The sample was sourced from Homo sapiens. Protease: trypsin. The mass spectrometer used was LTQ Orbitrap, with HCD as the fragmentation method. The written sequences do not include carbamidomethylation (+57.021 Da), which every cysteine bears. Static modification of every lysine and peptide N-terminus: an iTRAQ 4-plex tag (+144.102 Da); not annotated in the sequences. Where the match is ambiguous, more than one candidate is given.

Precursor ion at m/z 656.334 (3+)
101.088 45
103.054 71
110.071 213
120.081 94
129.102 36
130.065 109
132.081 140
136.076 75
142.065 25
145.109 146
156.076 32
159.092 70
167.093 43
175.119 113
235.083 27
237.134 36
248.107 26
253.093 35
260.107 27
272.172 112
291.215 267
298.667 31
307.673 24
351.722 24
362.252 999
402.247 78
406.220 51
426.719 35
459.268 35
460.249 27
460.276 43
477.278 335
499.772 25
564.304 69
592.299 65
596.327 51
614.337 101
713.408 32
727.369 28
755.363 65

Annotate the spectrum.
y2+ at 362.252; y3+ at 477.278; y1+ at 291.215; Imm-H at 110.071; intact tag at 145.109; y4+ at 614.337; Imm-F at 120.081; Imm-Y at 136.076; Imm-W at 159.092; a3+ at 564.304; b4+ at 755.363; b3+ at 592.299; b2+ at 406.220; y4-H2O+ at 596.327; internal VH at 237.134; internal HN[+0.9840] at 253.093; y3-H2O+ at 459.268; y5+ at 713.408; a4+ at 727.369; y3-NH3+ at 460.249; y8++ at 499.772; y4++ at 307.673

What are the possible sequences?
1. FNWYVDGVEVHN[+0.9840]AK (confidence 0.99)

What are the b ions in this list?
b2, b3 and b4.

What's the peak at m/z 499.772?
m/z 499.772 is labelled y8++, which refers to the last 8 residues (GVEVHNAK), charge 2+.

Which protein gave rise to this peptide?
Immunoglobulin gamma-1 heavy chain (P0DOX5), residues 277 to 290 (shared; other genes: 3).